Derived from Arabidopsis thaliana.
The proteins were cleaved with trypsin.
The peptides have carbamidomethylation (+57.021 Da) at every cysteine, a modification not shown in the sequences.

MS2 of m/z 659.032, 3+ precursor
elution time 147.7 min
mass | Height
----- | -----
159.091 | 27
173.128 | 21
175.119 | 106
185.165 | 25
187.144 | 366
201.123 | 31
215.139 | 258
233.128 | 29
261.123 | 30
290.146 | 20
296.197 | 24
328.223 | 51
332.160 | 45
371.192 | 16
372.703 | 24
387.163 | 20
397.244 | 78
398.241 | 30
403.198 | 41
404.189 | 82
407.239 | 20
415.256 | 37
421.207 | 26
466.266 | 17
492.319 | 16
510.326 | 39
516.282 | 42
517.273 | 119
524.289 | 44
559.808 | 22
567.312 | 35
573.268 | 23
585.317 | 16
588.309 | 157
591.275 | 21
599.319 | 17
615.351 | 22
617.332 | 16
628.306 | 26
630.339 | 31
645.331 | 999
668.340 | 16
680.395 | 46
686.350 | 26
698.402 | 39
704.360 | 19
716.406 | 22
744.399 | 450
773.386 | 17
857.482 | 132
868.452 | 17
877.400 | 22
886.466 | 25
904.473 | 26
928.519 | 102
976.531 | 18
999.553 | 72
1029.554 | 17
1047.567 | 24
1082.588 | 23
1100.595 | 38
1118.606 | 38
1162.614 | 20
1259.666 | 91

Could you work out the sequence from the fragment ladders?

For precursor m/z 659.032 and charge 3+: neutral mass 1974.074 Da.

y ions, from the C-terminus, starting at water plus a proton (19.018):
y1 175.119: +156.101 = R
y2 290.146: +115.027 = D
y3 404.189: +114.043 = N
y4 517.273: +113.084 = L/I
y5 588.309: +71.036 = A
y6 645.331: +57.022 = G
y7 744.399: +99.068 = V
y8 857.482: +113.083 = L/I
y9 928.519: +71.037 = A
y10 999.553: +71.034 = A
y11 1162.614: +163.061 = Y
y12 1259.666: +97.052 = P
Subtract the last y ion from the whole peptide (MH+): 715.42 = a gap (residues unknown)

Reading the b ions from the N-terminus, with a proton (1.007) as the start:
b2 215.139: +214.132 = perhaps L/I + T (order unknown)
b3 328.223: +113.084 = L/I
b4 415.256: +87.033 = S
b? 976.531: +561.275 = a gap (residues unknown)
b? 1047.567: +71.036 = A
b? 1118.606: +71.039 = A

The complement of y 1259.666 lies 301.17 from b 415.256: a gap (residues unknown)

Result: <gap 214.132>LS<gap 301.17>PYAALVGALNDR, incomplete where a mass is shown. Each L may be isoleucine.

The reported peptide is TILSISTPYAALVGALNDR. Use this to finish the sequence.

Gap 214.132 -> TI (214.132)
Gap 301.17 -> IST (301.164)
Peptide mass: 1974.079 Da (calculated).

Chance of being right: 99%
Peak identities:
645.331: y6
744.399: y7
187.144: a2
215.139: b2
588.309: y5
857.482: y8
517.273: y4
175.119: y1
928.519: y9
1259.666: y12
404.189: y3
397.244: b4-H2O
999.553: y10
328.223: b3
332.160: internal-PYA
516.282: internal-PYAAL
403.198: internal-PYAA
510.326: b5-H2O
698.402: b7-H2O
1100.595: b11-H2O
1118.606: b11
415.256: b4
630.339: y12²⁺
201.123: internal-LS
261.123: internal-PY
233.128: internal-PY-CO
628.306: y6-NH3
1047.567: b10
372.703: y7²⁺
615.351: internal-PYAALV
173.128: internal-LS-CO
1162.614: y11
387.163: y3-NH3
290.146: y2
976.531: b9
1029.554: b10-H2O